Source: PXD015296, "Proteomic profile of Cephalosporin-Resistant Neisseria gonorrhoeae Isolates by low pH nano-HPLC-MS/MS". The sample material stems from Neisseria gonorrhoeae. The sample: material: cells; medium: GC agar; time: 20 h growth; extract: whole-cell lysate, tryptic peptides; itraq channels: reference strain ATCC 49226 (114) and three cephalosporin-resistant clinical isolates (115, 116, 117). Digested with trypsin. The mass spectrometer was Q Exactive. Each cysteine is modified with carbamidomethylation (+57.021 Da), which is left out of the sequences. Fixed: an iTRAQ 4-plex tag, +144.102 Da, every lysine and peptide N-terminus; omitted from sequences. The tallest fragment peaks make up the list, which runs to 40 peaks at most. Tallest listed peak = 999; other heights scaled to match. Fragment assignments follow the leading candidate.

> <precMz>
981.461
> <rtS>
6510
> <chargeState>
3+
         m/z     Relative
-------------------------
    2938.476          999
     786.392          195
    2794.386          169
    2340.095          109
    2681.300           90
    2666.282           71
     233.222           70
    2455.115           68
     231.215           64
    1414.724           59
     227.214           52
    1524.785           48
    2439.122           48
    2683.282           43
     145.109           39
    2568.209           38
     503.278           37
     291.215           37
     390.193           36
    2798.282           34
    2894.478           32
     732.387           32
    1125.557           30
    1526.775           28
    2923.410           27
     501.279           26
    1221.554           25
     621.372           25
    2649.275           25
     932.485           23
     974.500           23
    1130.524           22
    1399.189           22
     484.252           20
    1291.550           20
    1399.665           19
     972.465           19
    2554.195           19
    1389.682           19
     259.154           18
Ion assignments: 501.279: y4; 786.392: y7 +GPM; 972.465: y9 +AD; 1130.524: y11 +SA; 259.154: b1 +N; 390.193: b2 +M; 503.278: b3 +I; 732.387: b6 +TGA; 484.252: y4-17; 145.109: cleaved tag
Suggested sequence: NMITGAAQMDGAILVCSAADGPMPQTR with a sodium ion in place of a proton (+21.982 Da); the site is not settled
ID confidence: 0.40
Precursor neutral mass: 2941.361 Da